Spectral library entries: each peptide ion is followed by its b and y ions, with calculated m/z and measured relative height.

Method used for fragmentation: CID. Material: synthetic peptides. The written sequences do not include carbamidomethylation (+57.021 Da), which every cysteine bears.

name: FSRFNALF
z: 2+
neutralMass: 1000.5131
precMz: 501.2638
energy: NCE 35
mzs: [166.086, 235.108, 279.170, 350.207, 362.182, 384.214, 391.209, 418.724, 427.730, 464.250, 538.277, 652.320, 723.357, 767.420, 836.441, 854.452]
intensities: [0.43, 0.02, 0.15, 0.01, 0.05, 0.02, 0.03, 1.00, 0.06, 0.02, 0.03, 0.07, 0.31, 0.02, 1.00, 0.02]
assignment: ["y1", "b2", "y2", "y3", "b6^2", "y6^2", "b3", "b7^2", "y7^2", "y4", "b4", "b5", "b6", "y6", "b7", "y7"]

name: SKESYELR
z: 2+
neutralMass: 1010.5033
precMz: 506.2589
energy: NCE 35
mzs: [175.119, 216.134, 288.203, 345.177, 362.661, 398.695, 417.246, 432.209, 462.743, 580.309, 595.272, 667.341, 724.315, 796.384, 837.399]
intensities: [0.07, 0.26, 0.30, 0.19, 0.02, 0.01, 0.08, 0.06, 0.15, 0.14, 0.03, 0.57, 0.13, 1.00, 0.03]
assignment: ["y1", "b2", "y2", "b3", "b6^2", "y6^2", "y3", "b4", "y7^2", "y4", "b5", "y5", "b6", "y6", "b7"]

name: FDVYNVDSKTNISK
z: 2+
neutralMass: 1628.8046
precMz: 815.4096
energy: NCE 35
mzs: [234.145, 263.103, 347.229, 362.171, 446.740, 461.272, 496.275, 525.234, 534.753, 553.296, 562.320, 634.828, 639.277, 642.299, 684.362, 690.414, 698.841, 738.346, 741.875, 742.357, 777.446, 853.373, 892.473, 940.405, 991.542, 1068.500, 1105.585, 1169.547, 1268.648, 1283.590, 1367.717, 1396.674, 1483.706]
intensities: [0.04, 0.08, 0.04, 0.18, 0.01, 0.09, 0.01, 0.06, 0.01, 0.09, 0.22, 0.34, 0.13, 0.02, 1.00, 0.09, 0.03, 0.20, 0.08, 0.11, 0.57, 0.12, 0.89, 0.03, 0.37, 0.03, 0.62, 0.08, 0.29, 0.05, 0.04, 0.25, 0.07]
assignment: ["y2", "b2", "y3", "b3", "y8^2", "y4", "y9^2", "b4", "b9^2", "y10^2", "y5", "y11^2", "b5", "b11^2", "y12^2", "y6", "b12^2", "b6", "y13^2", "b13^2", "y7", "b7", "y8", "b8", "y9", "b9", "y10", "b10", "y11", "b11", "y12", "b12", "b13"]

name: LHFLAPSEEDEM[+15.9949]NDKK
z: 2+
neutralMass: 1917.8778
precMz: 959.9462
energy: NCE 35
mzs: [275.208, 398.219, 511.303, 512.716, 582.340, 651.313, 669.280, 679.393, 704.798, 780.356, 822.846, 834.875, 886.893, 895.383, 903.404, 1024.425, 1139.537, 1153.468, 1240.500, 1268.579, 1337.553, 1408.590, 1415.615, 1521.674, 1644.685, 1668.742]
intensities: [0.01, 0.22, 0.09, 0.02, 0.43, 0.03, 0.06, 0.01, 0.03, 0.11, 0.01, 0.27, 0.06, 0.12, 0.08, 0.07, 0.12, 0.02, 0.04, 0.03, 1.00, 0.27, 0.01, 0.14, 0.10, 0.12]
assignment: ["y2", "b3", "b4", "y8^2", "b5", "y5", "y11^2", "b6", "y12^2", "y6", "b14^2", "y14^2", "b15^2", "y7", "y15^2", "y8", "b10", "y9", "y10", "b11", "y11", "y12", "b12", "y13", "b14", "y14"]

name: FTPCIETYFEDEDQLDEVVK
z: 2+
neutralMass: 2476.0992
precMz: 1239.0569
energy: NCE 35
mzs: [474.292, 589.319, 702.403, 748.333, 830.462, 849.381, 945.489, 1012.444, 1074.531, 1114.999, 1159.513, 1189.558, 1288.555, 1318.601, 1403.582, 1465.669, 1532.625, 1628.733, 1647.652, 1729.780, 1775.710, 1858.823, 1888.795, 1971.907]
intensities: [0.02, 0.02, 0.02, 0.01, 0.03, 0.01, 0.05, 0.05, 0.04, 1.00, 0.03, 0.10, 0.02, 0.09, 0.02, 0.21, 0.02, 0.09, 0.02, 0.09, 0.01, 0.06, 0.02, 0.02]
assignment: ["y4", "y5", "y6", "b6", "y7", "b7", "y8", "b8", "y9", "y18^2", "b9", "y10", "b10", "y11", "b11", "y12", "b12", "y13", "b13", "y14", "b14", "y15", "b15", "y16"]